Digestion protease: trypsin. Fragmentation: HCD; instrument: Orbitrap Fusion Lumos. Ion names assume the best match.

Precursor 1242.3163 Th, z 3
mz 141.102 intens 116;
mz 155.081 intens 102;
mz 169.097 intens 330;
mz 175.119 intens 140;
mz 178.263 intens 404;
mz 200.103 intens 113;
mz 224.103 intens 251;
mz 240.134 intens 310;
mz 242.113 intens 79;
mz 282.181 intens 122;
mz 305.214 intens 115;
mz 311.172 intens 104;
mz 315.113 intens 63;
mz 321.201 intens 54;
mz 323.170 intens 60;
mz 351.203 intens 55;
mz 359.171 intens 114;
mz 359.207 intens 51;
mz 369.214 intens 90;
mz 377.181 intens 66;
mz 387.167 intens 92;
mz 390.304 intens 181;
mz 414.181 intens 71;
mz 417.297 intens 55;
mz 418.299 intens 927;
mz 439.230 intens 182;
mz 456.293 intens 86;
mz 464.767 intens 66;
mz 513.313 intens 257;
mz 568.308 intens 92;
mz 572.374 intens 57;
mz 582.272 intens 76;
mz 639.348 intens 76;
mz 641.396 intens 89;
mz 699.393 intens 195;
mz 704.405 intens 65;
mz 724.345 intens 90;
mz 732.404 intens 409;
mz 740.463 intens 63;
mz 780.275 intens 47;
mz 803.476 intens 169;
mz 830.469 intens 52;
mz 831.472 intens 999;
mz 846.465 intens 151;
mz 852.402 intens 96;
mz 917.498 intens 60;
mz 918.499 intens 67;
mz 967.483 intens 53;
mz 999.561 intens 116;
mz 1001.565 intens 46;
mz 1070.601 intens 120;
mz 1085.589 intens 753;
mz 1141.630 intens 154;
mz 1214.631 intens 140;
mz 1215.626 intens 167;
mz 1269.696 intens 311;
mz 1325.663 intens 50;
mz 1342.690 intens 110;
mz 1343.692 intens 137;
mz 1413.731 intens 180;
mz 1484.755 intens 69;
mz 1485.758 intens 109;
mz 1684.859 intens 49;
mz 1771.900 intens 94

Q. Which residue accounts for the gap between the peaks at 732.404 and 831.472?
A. Delta = 99.068; match: valine (V) (residue mass 99.068).

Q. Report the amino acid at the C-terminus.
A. R (arginine).

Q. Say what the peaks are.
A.
175.119  y1+
456.293  y4+
513.313  y5+
699.393  y6+
846.465  y7+
917.498  y8+
1085.589  y10+
1214.631  y11+
1342.690  y12+
1413.731  y13+
1484.755  y14+
418.299  b1+
572.374  b3+
732.404  b4+
831.472  b5+
999.561  b7+
1070.601  b8+
1141.630  b9+
1269.696  b10+
1325.663  y12-NH3+
390.304  a1+
704.405  a4+
803.476  a5+
141.102  PA-CO internal
155.081  PG internal
169.097  PA internal
200.103  AQ internal
224.103  PGS-H2O internal
240.134  PAA internal
242.113  PGS internal
282.181  PAL internal
311.172  PAAA internal
315.113  PGC[Carbamidomethyl] internal
369.214  PALS internal
414.181  PGC[Carbamidomethyl]V internal
439.230  PAAAQ internal
568.308  PALSAQ internal
582.272  PGC[Carbamidomethyl]VPA internal
305.214  intact tag
918.499  y8+ iso1
1215.626  y11+ iso1
1343.692  y12+ iso1
1485.758  y14+ iso1

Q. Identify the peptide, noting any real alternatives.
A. {"[TMTpro]-LPGC[Carbamidomethyl]VPAAAQPGSYPALSAQAAQEPAAFWGPLAR": "high"}

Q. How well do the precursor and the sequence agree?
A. The calculated m/z comes out at 1242.3125, for an error of +3.1 ppm.